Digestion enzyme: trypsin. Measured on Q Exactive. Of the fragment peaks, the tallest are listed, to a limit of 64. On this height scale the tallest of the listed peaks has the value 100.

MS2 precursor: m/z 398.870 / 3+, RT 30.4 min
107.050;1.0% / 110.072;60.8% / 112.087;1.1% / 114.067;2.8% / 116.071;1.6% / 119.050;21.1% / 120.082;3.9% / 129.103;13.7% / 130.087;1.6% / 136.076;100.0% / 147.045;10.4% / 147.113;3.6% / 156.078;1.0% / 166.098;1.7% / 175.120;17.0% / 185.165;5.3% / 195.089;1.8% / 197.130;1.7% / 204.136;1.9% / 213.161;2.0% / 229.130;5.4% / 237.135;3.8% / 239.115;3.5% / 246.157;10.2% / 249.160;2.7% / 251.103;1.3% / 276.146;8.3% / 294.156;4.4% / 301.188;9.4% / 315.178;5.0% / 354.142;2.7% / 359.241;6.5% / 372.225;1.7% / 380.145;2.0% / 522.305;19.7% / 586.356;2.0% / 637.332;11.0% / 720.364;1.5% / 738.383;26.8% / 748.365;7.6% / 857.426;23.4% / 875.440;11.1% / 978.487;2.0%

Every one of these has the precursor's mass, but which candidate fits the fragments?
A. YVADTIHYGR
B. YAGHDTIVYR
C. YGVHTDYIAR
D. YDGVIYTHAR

Answer C: YGVHTDYIAR. The number of matched b and y ions is 1 for A, 2 for B, 7 for C and 2 for D.

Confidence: 0.99
Annotated peaks: Y immonium = 136.076, H immonium = 110.072, y6 = 738.383, y7-H2O = 857.426, y4 = 522.305, y1 = 175.120, y7 = 875.440, y5 = 637.332, y2 = 246.157, y3 = 359.241, y2-NH3 = 229.130, int. GVH = 294.156, int. VH = 237.135, int. HT = 239.115, int. HTD = 354.142, int. TDY = 380.145, y6-H2O = 720.364, R-NH3 immonium = 112.087